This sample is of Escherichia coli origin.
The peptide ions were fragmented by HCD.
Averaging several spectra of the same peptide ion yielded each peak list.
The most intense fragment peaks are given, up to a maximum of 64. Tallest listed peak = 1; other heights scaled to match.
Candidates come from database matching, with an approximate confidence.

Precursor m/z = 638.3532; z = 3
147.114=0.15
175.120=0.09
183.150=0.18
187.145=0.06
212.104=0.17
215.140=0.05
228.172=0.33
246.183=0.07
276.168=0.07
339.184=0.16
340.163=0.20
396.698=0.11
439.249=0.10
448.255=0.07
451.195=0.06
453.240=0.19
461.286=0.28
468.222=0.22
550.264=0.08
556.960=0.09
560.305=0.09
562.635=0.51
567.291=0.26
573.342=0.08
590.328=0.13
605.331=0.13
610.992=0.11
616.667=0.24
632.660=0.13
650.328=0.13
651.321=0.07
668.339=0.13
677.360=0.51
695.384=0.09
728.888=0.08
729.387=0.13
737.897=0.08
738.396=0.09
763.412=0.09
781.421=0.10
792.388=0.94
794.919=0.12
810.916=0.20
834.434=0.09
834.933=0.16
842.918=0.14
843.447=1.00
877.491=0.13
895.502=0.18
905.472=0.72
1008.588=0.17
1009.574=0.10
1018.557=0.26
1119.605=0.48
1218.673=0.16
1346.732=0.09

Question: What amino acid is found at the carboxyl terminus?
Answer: Residue: arginine (R).

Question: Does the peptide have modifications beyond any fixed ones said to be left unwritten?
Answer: None to report.

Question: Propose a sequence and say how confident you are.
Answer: VKPNQQVTIIDSEGKTR, 99%

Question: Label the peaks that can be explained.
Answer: y1 at 175.120, internal-TI-CO at 187.145, internal-PN at 212.104, internal-TI at 215.140, b2 at 228.172, y2 at 276.168, y6++ at 339.184, internal-PNQ at 340.163, y7++ at 396.698, b8++ at 448.255, y8++ at 453.240, y4 at 461.286, internal-PNQQ at 468.222, y10++ at 560.305, y15+++ at 562.635, internal-PNQQV at 567.291, y5 at 590.328, y16+++ at 605.331, internal-PNQQVT at 668.339, y6 at 677.360, b6 at 695.384, y13-H2O++ at 728.888, y13-NH3++ at 729.387, y13++ at 737.897, y13++ iso1 at 738.396, y7 at 792.388, y14++ at 794.919, y15-H2O++ at 834.434, y15-NH3++ at 834.933, y15++ at 843.447, b8-H2O at 877.491, b8 at 895.502, y8 at 905.472, b9 at 1008.588, y9 at 1018.557, y10 at 1119.605, y11 at 1218.673, y12 at 1346.732